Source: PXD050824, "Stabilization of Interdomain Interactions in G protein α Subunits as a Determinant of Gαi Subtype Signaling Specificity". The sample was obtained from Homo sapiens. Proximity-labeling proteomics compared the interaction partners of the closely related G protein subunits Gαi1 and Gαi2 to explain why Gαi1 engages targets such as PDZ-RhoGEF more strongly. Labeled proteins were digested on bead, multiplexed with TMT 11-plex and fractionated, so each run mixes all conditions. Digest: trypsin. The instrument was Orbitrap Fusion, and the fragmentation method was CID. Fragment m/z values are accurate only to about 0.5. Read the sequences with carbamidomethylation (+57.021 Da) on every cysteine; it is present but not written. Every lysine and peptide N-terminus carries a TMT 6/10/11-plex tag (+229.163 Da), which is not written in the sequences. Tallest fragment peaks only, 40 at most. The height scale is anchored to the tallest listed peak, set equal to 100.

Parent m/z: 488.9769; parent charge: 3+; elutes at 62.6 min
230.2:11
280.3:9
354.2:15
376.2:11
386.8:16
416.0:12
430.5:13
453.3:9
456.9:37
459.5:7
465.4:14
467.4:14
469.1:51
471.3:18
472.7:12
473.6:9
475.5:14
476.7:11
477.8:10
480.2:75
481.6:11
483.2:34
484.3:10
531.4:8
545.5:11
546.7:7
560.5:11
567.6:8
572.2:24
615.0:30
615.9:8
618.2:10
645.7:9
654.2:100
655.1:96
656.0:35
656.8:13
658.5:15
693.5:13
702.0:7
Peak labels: 376.2 y1 +K, 475.5 y2 +V, 693.5 y4 +SM, 658.5 b2 +KA, 386.8 b3^2 +N, 430.5 b4^2 +S, 545.5 b6^2 +MV, 483.2 parent-H2O^3
First choice: KANSMVK
Posterior probability: 0.90
Close rivals: none
Mods: only the fixed ones; Elemental formula: C56[13C]12H120N13[15N]3O16S; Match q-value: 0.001; From protein: Histone-lysine N-methyltransferase 2A (KMT2A, Q03164); Species: Homo sapiens